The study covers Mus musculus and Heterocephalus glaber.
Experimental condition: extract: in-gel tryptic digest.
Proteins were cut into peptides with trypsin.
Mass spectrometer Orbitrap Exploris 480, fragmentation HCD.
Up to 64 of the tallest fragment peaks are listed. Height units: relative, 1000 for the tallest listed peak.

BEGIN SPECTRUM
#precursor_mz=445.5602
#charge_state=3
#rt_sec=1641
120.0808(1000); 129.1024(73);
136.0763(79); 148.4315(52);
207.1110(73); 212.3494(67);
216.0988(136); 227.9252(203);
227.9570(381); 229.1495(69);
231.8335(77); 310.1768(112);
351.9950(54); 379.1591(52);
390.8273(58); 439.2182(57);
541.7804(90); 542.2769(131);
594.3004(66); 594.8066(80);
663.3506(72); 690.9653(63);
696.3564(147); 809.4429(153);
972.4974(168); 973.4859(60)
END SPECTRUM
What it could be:
  FSQYLEKEYK [confident]
Formula: C63H91N13O19 | Intensity explained: 68% | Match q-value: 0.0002 | Precursor neutral mass: 1333.659 Da
Interpreted peaks: 120.0808 [Imm-F], 972.4974 [y7], 809.4429 [y6], 696.3564 [y5], 216.0988 [SQ internal], 542.2769 [y8-17^2+], 310.1768 [y2], 541.7804 [y8-18^2+], 594.8066 [y9^2+ isotope], 136.0763 [Imm-Y], 129.1024 [y1-18], 207.1110 [a2], 594.3004 [y9^2+], 439.2182 [y3], 379.1591 [SQY internal]